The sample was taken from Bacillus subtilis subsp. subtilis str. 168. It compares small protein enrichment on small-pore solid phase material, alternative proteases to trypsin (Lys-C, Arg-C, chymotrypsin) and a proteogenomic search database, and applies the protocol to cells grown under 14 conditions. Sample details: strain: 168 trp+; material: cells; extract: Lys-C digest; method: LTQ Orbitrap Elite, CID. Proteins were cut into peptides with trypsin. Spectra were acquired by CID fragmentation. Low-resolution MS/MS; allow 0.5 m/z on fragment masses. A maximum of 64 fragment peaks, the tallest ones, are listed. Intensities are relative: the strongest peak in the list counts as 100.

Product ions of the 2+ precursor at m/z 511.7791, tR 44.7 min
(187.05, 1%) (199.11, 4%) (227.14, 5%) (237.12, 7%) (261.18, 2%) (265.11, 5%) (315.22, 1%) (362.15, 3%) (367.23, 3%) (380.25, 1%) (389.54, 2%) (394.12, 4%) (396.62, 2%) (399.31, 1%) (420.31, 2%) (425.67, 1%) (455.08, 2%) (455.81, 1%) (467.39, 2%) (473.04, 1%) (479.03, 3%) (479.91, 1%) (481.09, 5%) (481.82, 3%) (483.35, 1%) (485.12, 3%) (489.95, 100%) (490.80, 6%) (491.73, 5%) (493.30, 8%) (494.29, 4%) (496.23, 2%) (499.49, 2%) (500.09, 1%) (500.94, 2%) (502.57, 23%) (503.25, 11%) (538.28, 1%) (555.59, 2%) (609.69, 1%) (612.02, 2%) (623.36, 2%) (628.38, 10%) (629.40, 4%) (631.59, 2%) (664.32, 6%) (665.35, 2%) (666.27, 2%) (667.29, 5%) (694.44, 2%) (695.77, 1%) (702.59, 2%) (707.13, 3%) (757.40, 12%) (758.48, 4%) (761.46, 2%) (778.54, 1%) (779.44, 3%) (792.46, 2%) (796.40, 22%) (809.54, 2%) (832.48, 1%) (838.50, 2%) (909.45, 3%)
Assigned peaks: 367.23 [y3+], 667.29 [y5+], 796.40 [y6+], 909.45 [y7+], 227.14 [b2+], 485.12 [b4+], 199.11 [a2+], 628.38 [a5+], 502.57 [prec-H2O++]
ID: LLEEK(+43.01)YGK (likely); LLEEKYGK(+43.01) (unlikely)
Positional isomers that this scan does not fully resolve.
Protein: Glucose-6-phosphate isomerase (pgi, P80860)
Protein positions: 161-168
Measured neutral mass: 1021.544 Da